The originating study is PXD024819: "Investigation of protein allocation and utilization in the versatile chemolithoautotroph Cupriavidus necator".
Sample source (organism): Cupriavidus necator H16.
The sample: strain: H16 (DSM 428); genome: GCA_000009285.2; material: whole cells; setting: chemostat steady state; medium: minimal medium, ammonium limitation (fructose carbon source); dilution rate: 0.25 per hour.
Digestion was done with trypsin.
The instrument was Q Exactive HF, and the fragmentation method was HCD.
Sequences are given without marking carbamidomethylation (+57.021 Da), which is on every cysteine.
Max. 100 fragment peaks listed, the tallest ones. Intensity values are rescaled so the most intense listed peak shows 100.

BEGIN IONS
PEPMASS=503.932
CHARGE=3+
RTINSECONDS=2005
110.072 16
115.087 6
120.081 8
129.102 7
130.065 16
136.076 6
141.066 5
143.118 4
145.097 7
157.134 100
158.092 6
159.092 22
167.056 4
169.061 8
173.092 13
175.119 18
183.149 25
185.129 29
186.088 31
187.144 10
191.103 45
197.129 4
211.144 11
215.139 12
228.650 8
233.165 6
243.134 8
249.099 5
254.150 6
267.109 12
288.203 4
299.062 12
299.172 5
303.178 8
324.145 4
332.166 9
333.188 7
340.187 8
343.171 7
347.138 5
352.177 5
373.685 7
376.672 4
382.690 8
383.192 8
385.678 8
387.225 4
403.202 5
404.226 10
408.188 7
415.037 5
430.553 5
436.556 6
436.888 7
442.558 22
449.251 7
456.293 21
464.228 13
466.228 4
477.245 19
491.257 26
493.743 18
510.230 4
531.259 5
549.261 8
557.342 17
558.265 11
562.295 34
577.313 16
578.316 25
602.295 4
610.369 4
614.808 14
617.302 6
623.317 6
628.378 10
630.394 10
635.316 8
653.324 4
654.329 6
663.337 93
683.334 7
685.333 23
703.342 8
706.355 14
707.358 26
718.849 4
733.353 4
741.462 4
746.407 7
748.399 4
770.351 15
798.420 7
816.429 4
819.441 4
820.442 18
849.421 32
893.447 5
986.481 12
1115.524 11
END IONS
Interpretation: AIPIEHWTASTGAR
ID confidence: 0.99
Calculated monoisotopic mass: 1508.7736 Da | Source protein: Insulinase family protein (H16_A0365, Q0KEQ5) | Residues: 34-47 | Taxon: Cupriavidus necator | Residues whose order the peaks leave open: A1-I2, G12-A13
Peak identities:
mz,ion
110.07,imm H
157.13,a2
158.09,y1-NH3
159.09,imm W
175.12,y1
185.13,b2
303.18,y3
340.19,int. PIE
404.23,y4
442.56,y12³⁺
477.25,int. PIEH
491.26,y5
493.74,y9²⁺
549.26,y10-H2O²⁺
558.27,y10²⁺
562.30,y6
614.81,y11²⁺
654.33,y12-H2O²⁺
663.34,y7
849.42,y8
986.48,y9
1115.52,y10